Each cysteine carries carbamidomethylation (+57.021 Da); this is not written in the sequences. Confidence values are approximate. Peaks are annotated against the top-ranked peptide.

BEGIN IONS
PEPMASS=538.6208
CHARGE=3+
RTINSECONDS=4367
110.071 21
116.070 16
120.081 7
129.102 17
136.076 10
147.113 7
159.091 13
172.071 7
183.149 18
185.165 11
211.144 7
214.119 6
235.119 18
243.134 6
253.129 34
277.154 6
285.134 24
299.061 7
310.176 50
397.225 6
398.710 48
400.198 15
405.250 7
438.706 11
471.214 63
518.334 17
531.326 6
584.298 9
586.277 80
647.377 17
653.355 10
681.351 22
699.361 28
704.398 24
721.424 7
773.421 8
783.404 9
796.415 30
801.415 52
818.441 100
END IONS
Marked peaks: 116.070 = y1 +P | 253.129 = y2 +H | 400.198 = y3 +F | 586.277 = y4 +W | 699.361 = y5 +L | 796.415 = y6 +P | 398.710 = y6^2 | 405.250 = b3 +KLY | 518.334 = b4 +L | 647.377 = b5 +E | 704.398 = b6 +G | 818.441 = b7 +N | 235.119 = y2-H2O | 801.415 = b7-NH3 | 172.071 = GN internal | 183.149 = PL-CO internal | 211.144 = PL internal | 243.134 = LE internal | 277.154 = LY internal | 285.134 = FH internal | 397.225 = PLW internal | 471.214 = WFH internal | 584.298 = LWFH internal | 681.351 = PLWFH internal | 110.071 = imm H | 120.081 = imm F | 136.076 = imm Y | 159.091 = imm W
Sequence: KLYLEGNPLWFHP, probability 0.99
Molecular formula: C80H112N18O18; Precursor mass error: +0.2 ppm; Intensity explained: 82%; Bonds covered: 10 of 12; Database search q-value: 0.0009; Protein match: Serine/threonine-protein kinase 11-interacting protein (STK11IP, Q8N1F8); Residues whose order the peaks leave open: K1-Y3

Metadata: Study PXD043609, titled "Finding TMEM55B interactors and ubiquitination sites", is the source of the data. The origin of the sample is Homo sapiens. Conditions of this sample: strain: U2OS; material: cells; genotype: overexpression of TMEM55B-GFP; extract: GFP immunoprecipitation, gel bands. The proteins underwent trypsin digestion. Instrument = Orbitrap Fusion Lumos; fragmentation = HCD.